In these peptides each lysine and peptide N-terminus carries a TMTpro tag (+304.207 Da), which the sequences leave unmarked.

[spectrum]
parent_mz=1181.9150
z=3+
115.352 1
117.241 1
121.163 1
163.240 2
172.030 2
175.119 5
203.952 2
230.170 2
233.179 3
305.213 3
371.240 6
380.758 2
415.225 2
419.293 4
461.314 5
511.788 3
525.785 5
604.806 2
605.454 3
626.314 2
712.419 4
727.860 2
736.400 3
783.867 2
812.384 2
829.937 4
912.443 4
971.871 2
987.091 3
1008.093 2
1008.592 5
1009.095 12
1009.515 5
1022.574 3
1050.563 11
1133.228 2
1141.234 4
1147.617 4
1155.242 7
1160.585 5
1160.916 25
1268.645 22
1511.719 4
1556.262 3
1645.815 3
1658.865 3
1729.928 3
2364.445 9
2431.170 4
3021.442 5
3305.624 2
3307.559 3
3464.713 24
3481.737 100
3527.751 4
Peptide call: RPQYSNPPVQGEVM[Oxidation]EGADNQGAGEQGRPVR
Assignment confidence: strong, 90%
Mods: oxidation on M14; Elemental formula: C141[13C]7H236N46[15N]2O51S; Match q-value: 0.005; Organism: Mus musculus; Order taken from the database: P2-N6, P8-Q10, G11-E15, A17-D18, N19-E24, Q25-R27, P28-V29
Peak assignments:
y1: 175.119
tag ion: 305.213
y3: 371.240
b1: 461.314
b6(2+): 525.785
y12-NH3(2+): 626.314
y6: 712.419
y14(2+): 727.860
b10(2+): 736.400
y10-NH3: 1009.515
a6: 1022.574
b6: 1050.563
b7: 1147.617
precursor-CH4SO(3+): 1160.585
y12: 1268.645
y15: 1511.719
b29-CH4SO: 3305.624

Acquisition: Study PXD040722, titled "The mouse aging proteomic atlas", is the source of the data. The sample originates from Mus musculus. Sample details: strain: C57BL/6J; genotype: wild type; mixed in run: ages 6, 15, 24 and 30 months. Proteolysis: trypsin. Instrument for these spectra: Orbitrap Fusion Lumos.